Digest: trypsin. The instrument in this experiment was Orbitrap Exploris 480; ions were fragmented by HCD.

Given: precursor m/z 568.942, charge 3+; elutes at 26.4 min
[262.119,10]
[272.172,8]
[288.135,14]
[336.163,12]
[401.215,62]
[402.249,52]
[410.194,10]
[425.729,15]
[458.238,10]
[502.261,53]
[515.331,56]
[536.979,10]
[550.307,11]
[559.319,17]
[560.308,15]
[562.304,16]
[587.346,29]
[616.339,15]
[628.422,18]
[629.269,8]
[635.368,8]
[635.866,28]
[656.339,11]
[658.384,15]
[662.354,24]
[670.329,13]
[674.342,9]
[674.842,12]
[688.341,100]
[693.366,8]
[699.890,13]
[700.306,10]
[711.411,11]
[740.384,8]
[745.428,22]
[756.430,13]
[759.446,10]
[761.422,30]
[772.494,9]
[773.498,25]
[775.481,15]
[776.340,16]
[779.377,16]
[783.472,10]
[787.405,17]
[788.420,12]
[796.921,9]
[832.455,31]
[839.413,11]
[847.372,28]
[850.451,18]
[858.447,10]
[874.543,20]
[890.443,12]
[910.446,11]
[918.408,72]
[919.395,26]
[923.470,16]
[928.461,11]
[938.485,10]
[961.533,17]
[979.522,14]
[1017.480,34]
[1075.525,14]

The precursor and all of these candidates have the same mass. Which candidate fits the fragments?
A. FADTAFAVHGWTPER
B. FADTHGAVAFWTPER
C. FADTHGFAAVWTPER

C. Matched b and y ions stand at 5 for A, 7 for B and 11 for C.

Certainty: 99%
What each peak is:
336.163 y5-NH3^2
401.215 y3
458.238 internal AVWT
502.261 y4
629.269 b6
670.329 y5-H2O
688.341 y5
776.340 b7
779.377 y14^2
787.405 y6
847.372 b8
858.447 y7
918.408 b9
1017.480 b10